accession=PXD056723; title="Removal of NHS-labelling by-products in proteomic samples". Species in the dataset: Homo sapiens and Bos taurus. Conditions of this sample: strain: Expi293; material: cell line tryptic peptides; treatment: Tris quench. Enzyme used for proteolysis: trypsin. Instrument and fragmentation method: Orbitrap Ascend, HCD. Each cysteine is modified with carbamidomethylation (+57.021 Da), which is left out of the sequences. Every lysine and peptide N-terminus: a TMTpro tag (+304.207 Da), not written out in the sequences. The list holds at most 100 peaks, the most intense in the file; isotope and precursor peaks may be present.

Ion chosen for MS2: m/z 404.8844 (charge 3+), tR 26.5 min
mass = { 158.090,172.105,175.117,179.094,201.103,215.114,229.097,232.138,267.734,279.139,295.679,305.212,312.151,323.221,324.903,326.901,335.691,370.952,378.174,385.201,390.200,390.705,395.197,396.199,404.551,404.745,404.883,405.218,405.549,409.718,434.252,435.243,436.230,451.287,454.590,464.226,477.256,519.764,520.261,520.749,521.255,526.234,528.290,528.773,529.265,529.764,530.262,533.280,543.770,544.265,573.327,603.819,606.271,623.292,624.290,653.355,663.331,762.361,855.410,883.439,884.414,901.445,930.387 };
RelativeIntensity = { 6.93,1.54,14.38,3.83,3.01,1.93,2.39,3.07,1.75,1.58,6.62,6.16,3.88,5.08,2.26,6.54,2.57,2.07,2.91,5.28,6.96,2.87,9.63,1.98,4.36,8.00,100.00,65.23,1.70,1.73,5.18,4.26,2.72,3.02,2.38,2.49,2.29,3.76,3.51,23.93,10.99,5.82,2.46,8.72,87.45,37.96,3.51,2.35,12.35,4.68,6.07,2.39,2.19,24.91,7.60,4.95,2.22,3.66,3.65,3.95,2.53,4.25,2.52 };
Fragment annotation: {"175.12": "y1 +R", "232.14": "y2 +G", "395.20": "y3 +Y", "526.23": "y4 +M", "623.29": "y5 +P", "312.15": "y5²⁺", "390.20": "y6²⁺ +R", "434.25": "b1 +E", "295.68": "b2²⁺ +R", "409.72": "b4²⁺ +PM", "519.76": "b6²⁺ +YG", "158.09": "y1-NH3", "215.11": "y2-NH3", "378.17": "y3-NH3", "606.27": "y5-NH3", "762.36": "y6-NH3", "573.33": "b2-NH3", "335.69": "b3-NH3²⁺", "404.88": "parent³⁺", "305.21": "intact tag", "390.71": "y6²⁺ 13C", "396.20": "y3 13C", "405.22": "parent³⁺ 13C", "405.55": "parent³⁺ 13C2", "520.26": "b6²⁺ 13C", "624.29": "y5 13C"}
Best match: ERPMYGR (99%)
Mods: only the fixed ones
Formula: C46[13C]7H86N14[15N]2O14S
Mass error: -7.6 ppm
Intensity explained: 51%
Backbone bonds with an ion: 6 of 6
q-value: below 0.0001
Observed mass: 1211.631 Da
Order taken from the database: none